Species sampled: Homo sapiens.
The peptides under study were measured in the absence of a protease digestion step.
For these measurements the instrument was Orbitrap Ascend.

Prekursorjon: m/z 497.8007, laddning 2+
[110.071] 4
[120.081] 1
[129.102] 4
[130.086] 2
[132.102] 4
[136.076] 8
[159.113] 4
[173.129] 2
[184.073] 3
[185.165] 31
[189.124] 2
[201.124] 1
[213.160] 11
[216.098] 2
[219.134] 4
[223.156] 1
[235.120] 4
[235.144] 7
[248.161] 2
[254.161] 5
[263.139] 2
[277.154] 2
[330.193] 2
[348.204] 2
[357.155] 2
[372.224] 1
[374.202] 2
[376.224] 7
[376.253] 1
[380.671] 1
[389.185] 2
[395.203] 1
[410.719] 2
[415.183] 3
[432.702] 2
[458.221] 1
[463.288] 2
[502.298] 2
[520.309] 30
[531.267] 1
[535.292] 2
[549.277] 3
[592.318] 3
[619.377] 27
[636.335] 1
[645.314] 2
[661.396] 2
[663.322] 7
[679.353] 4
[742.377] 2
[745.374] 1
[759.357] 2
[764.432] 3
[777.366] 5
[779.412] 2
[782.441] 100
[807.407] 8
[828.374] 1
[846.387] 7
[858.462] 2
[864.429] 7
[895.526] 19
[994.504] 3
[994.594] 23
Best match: VLYVGSKTK (prob. 0.99)
Monoisotopic mass: 993.5859 Da
Precursor error: +1.0 ppm
Backbone bonds with an ion: 7 of 8
Protein's organism: Homo sapiens
Neutral mass: 993.587 Da
Assigned peaks: 129.102 (y1-H2O); 130.086 (y1-NH3); 136.076 (immonium Y); 185.165 (a2); 213.160 (b2); 235.144 (int(YV-CO)); 248.161 (y2); 263.139 (int(YV)); 277.154 (int(LY)); 372.224 (int(VGSK)); 374.202 (int(GSKT)); 376.224 (b3); 376.253 (y3); 463.288 (y4); 502.298 (y5-H2O); 520.309 (y5); 619.377 (y6); 764.432 (y7-H2O); 782.441 (y7); 895.526 (y8); 994.594 (precursor)